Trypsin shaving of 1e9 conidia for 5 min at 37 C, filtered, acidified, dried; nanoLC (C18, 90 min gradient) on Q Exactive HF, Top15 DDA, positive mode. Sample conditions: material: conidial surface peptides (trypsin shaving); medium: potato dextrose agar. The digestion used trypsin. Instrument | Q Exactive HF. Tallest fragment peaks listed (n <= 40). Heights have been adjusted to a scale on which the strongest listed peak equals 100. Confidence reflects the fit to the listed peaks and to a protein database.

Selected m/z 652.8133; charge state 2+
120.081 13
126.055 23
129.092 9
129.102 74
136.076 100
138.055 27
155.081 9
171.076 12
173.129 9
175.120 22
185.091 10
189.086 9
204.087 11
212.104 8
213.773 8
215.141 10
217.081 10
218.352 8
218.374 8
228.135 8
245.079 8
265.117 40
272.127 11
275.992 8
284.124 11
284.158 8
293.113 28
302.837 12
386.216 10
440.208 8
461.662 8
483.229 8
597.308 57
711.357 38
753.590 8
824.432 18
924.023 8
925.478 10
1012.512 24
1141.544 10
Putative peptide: YESTLNPNGPGR - 99%
Modifications: none
Molecular formula: C55H85N17O20
Matched intensity: 58%
Backbone bonds with an ion: 8 of 11
Specificity: one end was not made by the enzyme
Stretches of unproven order: P7-N8, G9-G11
Ions assigned:
136.076	immonium Y
155.081	int. GP
171.076	int. ST-H2O
175.120	y1+
189.086	int. ST
212.104	int. NP
217.081	int. ES
228.135	int. LN
265.117	a2+
293.113	b2+
386.216	y4+
483.229	y5-NH3+
597.308	y6+
711.357	y7+
824.432	y8+
925.478	y9+
1012.512	y10+
1141.544	y11+